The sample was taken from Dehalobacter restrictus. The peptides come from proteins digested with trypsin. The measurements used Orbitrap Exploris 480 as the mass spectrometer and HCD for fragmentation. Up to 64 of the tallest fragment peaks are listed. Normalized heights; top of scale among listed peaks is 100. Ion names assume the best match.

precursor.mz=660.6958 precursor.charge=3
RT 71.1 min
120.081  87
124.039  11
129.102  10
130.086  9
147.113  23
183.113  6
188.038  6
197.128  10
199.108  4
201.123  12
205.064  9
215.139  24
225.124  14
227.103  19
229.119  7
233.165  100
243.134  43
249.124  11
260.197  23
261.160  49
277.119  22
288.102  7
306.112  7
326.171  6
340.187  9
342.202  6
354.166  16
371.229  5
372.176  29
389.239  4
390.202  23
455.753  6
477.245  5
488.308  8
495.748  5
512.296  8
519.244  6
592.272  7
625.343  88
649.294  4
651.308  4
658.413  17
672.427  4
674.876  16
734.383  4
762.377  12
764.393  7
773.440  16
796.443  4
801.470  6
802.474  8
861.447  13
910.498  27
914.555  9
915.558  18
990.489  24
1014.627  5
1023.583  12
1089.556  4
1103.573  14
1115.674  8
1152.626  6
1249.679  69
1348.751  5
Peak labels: 147.113 -> y1; 260.197 -> y2; 389.239 -> y3; 488.308 -> y4; 658.413 -> y6; 773.440 -> y7; 910.498 -> y8; 455.753 -> y8 2+; 1023.583 -> y9; 512.296 -> y9 2+; 1152.626 -> y10; 1249.679 -> y11; 625.343 -> y11 2+; 1348.751 -> y12; 674.876 -> y12 2+; 261.160 -> b2; 390.202 -> b3; 129.102 -> y1-H2O; 130.086 -> y1-NH3; 371.229 -> y3-H2O; 233.165 -> a2; 197.128 -> internal VP; 199.108 -> internal PE-CO; 201.123 -> internal EV-CO; 215.139 -> internal EL-CO; 225.124 -> internal EL-H2O; 227.103 -> internal PE; 229.119 -> internal EV; 243.134 -> internal EL; 249.124 -> internal FE-CO; 277.119 -> internal FE; 326.171 -> internal EVP; 340.187 -> internal PEI; 342.202 -> internal LEV; 354.166 -> internal ELE-H2O; 372.176 -> internal ELE; 477.245 -> internal PEIH; 519.244 -> internal FELE; 592.272 -> internal PEIHD; 649.294 -> internal PEIHDG; 120.081 -> imm(F)
Proposed peptides:
#1 LFELEVPEIHDGIVEIK - low
#2 LFELEVPEIHDGLVEIK - low
Looks chimeric with: GM(+15.99)TVLELAELVK (2+, m/z 659.87): 205.064 -> b2; 306.112 -> b3; 672.427 -> y6; 801.470 -> y7; 914.555 -> y8